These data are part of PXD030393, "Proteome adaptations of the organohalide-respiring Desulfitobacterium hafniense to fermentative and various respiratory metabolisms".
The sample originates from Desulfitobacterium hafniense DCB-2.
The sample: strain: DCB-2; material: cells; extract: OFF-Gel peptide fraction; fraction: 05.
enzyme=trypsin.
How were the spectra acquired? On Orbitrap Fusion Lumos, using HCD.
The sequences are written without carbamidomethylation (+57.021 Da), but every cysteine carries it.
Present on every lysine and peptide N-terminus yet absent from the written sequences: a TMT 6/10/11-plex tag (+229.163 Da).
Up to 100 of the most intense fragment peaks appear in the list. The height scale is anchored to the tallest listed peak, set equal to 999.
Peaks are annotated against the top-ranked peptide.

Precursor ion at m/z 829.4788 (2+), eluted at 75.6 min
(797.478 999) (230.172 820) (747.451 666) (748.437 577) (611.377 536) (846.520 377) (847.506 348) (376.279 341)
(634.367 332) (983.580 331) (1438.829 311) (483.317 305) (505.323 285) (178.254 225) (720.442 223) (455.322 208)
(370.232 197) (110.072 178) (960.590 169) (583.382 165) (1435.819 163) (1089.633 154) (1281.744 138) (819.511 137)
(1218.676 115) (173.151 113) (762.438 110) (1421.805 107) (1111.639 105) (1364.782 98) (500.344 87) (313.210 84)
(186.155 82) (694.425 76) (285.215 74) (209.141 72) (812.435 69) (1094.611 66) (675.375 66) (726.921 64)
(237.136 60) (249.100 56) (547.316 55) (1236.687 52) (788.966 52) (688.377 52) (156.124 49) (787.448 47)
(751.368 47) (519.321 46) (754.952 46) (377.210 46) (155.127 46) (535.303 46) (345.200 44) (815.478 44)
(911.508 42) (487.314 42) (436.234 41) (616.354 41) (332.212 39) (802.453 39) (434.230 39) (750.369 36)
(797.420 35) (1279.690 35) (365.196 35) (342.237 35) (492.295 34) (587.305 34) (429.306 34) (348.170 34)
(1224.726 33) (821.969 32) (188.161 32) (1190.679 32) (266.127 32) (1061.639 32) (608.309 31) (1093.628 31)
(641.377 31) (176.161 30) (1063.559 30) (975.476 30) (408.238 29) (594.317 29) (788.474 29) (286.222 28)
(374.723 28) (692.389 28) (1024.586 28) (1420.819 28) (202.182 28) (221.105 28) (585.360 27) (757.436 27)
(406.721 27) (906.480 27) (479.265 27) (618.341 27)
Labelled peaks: 110.072 imm H; 230.172 whole tag; 365.196 internal-QHV; 370.232 b2-CH4SO; 376.279 y1; 377.210 b1; 406.721 b5++; 434.230 b2; 436.234 internal-GLQH; 479.265 internal-HVLE; 483.317 b3-CH4SO; 487.314 y2-H2O; 492.295 y6++; 505.323 y2; 519.321 a3; 547.316 b3; 611.377 b4-CH4SO; 616.354 y3-H2O; 634.367 y3; 641.377 y9++; 675.375 b4; 747.451 y4; 748.437 b5-CH4SO; 797.478 p-CH4SO++; 812.435 b5; 846.520 y5; 847.506 b6-CH4SO; 911.508 b6; 960.590 b7-CH4SO; 983.580 y6; 1024.586 b7; 1089.633 b8-CH4SO; 1093.628 y7-H2O; 1094.611 y7-NH3; 1111.639 y7; 1218.676 b9-CH4SO; 1224.726 y8; 1281.744 y9
Candidate: M[Oxidation]GLQHVLEEK (confidence 0.99)
Elemental formula: C67[13C]8H126N16[15N]2O21S
Explained intensity: 66%
Cleavages seen: 9 of 9
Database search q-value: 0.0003
Species: Desulfitobacterium hafniense
Neutral mass: 1656.943 Da
Residues the ladder does not order: none